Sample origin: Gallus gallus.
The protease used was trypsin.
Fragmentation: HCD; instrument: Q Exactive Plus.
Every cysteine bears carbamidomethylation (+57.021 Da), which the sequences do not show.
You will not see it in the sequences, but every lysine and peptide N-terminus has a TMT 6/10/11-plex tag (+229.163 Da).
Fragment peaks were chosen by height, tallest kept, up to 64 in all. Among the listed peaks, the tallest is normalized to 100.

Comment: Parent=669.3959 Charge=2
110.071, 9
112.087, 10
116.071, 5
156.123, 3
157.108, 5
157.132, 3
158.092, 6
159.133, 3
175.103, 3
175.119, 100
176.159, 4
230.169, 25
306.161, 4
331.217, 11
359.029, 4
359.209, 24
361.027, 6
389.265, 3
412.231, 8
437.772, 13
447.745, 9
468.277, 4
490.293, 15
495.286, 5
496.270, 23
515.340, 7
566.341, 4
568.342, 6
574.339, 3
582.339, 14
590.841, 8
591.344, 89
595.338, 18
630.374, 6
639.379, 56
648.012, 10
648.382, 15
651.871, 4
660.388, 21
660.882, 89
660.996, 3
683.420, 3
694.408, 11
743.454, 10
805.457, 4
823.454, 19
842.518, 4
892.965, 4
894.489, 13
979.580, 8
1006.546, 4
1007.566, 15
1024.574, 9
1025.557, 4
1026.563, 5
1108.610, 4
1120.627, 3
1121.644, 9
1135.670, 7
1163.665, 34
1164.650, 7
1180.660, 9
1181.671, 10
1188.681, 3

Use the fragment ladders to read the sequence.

Neutral precursor mass: 1336.777 Da, from m/z 669.3959 at charge 2+.

y-ion ladder, read starting at the C-terminus, from H2O plus a proton (19.018):
y1 175.119: +156.101 = R
y2 331.217: +156.098 = R
y4 515.340: +184.123 = possibly A + L/I
y6 743.454: +228.114 = possibly D + L/I, or E + V
y7 842.518: +99.064 = V
y8 979.580: +137.062 = H
From: last y ion; to: whole peptide (MH+); difference: 358.20 = E with the terminal +229.16

With a proton (1.007) as the starting point, the b ladder from the N-terminus reads:
b1 359.209: +358.202 = E with the terminal +229.16
b2 496.270: +137.061 = H
b3 595.338: +99.068 = V
b4 694.408: +99.070 = V
b5 823.454: +129.046 = E
b6 894.489: +71.035 = A
b7 1007.566: +113.077 = L/I
b8 1163.665: +156.099 = R
Step from the final b ion to the whole peptide (MH+ - H2O): 156.11 = R

The matched sequence, EHVVEALRR, has a theoretical mass of 1336.778 Da. These steps cannot tell L from I.

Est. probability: 99%
What each peak is:
- y(1), 175.119
- precursor-NH3++, 660.882
- b(8), 1163.665
- intact tag, 230.169
- b(1), 359.209
- b(2), 496.270
- precursor-H2O++, 660.388
- b(5), 823.454
- b(3), 595.338
- b(7), 1007.566
- y(8)++, 490.293
- b(8)++, 582.339
- b(6), 894.489
- y(2), 331.217
- b(4), 694.408
- imm R-NH3, 112.087
- y(6), 743.454
- imm H, 110.071
- b(6)++, 447.745
- y(8), 979.580
- b(5)++, 412.231
- y(4), 515.340
- a(8), 1135.670
- y(1)-NH3, 158.092
- y(1)-H2O, 157.108
- b(7)-H2O++, 495.286
- y(7), 842.518
- a(2), 468.277